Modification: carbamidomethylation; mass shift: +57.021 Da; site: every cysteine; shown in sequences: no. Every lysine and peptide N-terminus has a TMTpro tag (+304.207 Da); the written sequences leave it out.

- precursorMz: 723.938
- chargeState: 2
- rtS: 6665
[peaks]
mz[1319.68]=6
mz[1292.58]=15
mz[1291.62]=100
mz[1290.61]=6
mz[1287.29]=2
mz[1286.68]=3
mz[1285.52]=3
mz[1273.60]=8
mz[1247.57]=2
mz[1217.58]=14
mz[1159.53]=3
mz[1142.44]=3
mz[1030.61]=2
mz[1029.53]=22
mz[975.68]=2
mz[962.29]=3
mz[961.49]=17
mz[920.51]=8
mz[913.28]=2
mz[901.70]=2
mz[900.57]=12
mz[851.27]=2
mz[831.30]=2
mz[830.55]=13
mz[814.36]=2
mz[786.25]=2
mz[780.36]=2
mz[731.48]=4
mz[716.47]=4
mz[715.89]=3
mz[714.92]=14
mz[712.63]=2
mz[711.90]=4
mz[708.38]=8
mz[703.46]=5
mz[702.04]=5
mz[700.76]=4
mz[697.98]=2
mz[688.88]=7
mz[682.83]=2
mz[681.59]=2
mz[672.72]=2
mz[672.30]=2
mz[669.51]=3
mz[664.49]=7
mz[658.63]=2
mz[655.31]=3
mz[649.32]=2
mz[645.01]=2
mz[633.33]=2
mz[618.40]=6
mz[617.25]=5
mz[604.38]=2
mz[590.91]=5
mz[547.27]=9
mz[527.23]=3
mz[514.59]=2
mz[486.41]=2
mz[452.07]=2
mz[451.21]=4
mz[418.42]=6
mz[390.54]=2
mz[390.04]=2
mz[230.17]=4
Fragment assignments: [(418.42, "b1+"), (486.41, "y4+"), (547.27, "b2+"), (617.25, "y5+"), (618.40, "b3+"), (703.46, "a4+"), (714.92, "prec-H2O++"), (716.47, "y6+"), (731.48, "b4+"), (830.55, "b5+"), (900.57, "y8+"), (901.70, "y8+ isotope"), (961.49, "b6+"), (1029.53, "y9+"), (1159.53, "b8+")]
Suggested sequence: LEALVMPTLR
Confidence in the match: high
Calculated mass: 1445.8601 Da; Explained intensity: 31%; Cleavages seen: 7 of 9; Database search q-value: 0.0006; Observed mass: 1445.861 Da; Specificity: one end was not made by the enzyme; Order not shown by the fragments: P7-T8, L9-R10

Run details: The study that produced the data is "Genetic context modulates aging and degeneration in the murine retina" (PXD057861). The sample was prepared from Mus musculus. Protein digestion was performed with trypsin. Measured on Orbitrap Eclipse (CID). MS2 resolution: low (0.5 m/z tolerance).